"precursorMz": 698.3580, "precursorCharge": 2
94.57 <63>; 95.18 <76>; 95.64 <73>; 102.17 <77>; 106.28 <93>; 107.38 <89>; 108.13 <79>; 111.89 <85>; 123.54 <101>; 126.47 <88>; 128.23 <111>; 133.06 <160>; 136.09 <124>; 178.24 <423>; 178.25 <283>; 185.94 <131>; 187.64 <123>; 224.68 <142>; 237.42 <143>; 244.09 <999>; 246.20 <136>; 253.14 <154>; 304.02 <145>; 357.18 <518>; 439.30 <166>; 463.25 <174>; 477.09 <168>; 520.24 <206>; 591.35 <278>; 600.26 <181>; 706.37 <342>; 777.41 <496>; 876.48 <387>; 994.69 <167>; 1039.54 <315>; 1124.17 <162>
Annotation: [(463.25, "y(5)"), (591.35, "y(6)"), (706.37, "y(7)"), (777.41, "y(8)"), (876.48, "y(9)"), (1039.54, "y(10)"), (244.09, "b(2)"), (357.18, "b(3)"), (520.24, "b(4)")]
Candidate sequences: {"DQLYVADKGGTTK": "99%"}
Formula: C60H98N16O22
Monoisotopic mass: 1394.7042 Da
Matched intensity: 50%
Backbone bonds with an ion: 7 of 12
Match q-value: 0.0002
Neutral mass: 1394.701 Da

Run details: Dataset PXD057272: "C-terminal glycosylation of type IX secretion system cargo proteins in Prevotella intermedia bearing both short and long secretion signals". Source organism: Prevotella intermedia ATCC 25611 = DSM 20706. Conditions of this sample: strain: ATCC 25611; medium: brain-heart infusion and tryptic soy broth with hemin, vitamin K and cysteine; time: 24 h growth. The peptides result from digestion with trypsin. Run on Orbitrap Fusion Lumos, fragmented with HCD.